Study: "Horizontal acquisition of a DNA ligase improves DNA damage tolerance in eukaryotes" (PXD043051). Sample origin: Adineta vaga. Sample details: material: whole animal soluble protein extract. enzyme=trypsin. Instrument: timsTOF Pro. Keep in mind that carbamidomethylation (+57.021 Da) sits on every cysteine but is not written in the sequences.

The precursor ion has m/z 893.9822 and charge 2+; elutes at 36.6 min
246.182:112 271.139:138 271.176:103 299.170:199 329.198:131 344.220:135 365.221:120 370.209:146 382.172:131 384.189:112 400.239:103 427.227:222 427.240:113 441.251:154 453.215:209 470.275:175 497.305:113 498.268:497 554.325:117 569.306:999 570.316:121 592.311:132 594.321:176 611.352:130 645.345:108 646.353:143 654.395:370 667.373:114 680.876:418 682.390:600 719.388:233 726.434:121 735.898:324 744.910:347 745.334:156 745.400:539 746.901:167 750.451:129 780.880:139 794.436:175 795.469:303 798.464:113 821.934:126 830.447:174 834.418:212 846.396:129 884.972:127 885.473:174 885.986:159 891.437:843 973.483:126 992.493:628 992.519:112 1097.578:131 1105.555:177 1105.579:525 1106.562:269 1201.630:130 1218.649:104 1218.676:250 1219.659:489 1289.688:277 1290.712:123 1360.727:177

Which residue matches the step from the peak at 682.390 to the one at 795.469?
gap=113.079; residue=leucine or isoleucine (L/I); residue mass=113.084

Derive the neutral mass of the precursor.
Applying (m/z − 1.00728) × 2 yields 1785.950 Da.

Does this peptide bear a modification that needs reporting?
Nope.

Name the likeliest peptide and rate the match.
GAAVQAAILTGDKSEEVK
Confidence: 99%
Close rivals: none close

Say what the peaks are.
569.306 (b7); 891.437 (y8); 992.493 (y9); 682.390 (b8); 1105.579 (y10); 498.268 (b6); 680.876 (y13 2+); 654.395 (a8); 744.910 (y14 2+); 735.898 (y14-H2O 2+); 795.469 (b9); 1289.688 (y12); 719.388 (y6); 427.227 (b5); 834.418 (y7); 299.170 (b4); 1360.727 (y13); 794.436 (y15 2+); 885.473 (prec-NH3 2+); 370.209 (internal AAVQ); 271.139 (internal QAA); 1201.630 (y11-NH3); 884.972 (prec-H2O 2+); 246.182 (y2); 645.345 (y12 2+); 1218.649 (y11); 271.176 (a4)

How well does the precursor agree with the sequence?
The theoretical m/z is 893.9809, which gives an error of +1.5 ppm.